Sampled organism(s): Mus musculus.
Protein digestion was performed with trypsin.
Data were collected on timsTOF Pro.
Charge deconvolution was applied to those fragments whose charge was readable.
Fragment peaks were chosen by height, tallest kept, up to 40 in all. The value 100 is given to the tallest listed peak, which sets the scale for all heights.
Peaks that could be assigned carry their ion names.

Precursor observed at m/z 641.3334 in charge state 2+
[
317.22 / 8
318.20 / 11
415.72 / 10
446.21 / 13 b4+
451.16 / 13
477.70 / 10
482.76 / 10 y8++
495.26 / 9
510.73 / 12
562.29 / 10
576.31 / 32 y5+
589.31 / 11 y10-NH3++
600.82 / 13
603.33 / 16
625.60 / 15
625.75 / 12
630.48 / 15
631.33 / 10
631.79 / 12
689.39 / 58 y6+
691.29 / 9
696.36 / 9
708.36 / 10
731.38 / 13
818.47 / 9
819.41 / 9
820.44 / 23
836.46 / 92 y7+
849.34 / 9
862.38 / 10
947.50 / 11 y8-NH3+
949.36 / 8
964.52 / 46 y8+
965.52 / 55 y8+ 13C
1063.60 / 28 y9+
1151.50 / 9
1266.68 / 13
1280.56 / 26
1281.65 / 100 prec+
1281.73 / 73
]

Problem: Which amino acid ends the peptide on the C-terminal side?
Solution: It is lysine (K).

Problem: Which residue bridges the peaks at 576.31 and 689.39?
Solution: The residue matching the gap of 113.08 is leucine or isoleucine (L/I), residue mass 113.08.

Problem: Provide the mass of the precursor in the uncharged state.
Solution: The value is 1280.652 Da, the product of (m/z − 1.00728) and 2.

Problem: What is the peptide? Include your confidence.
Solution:
  SMVQFIGRESK [99%]

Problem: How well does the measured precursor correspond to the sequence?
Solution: With a calculated m/z of 641.3346, the error comes to -1.9 ppm.

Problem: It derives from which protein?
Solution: Mitochondrial carrier homolog 2 (Mtch2, Q791V5), residues 148 to 158.

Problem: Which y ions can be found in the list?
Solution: y5, y6, y7, y8 and y9.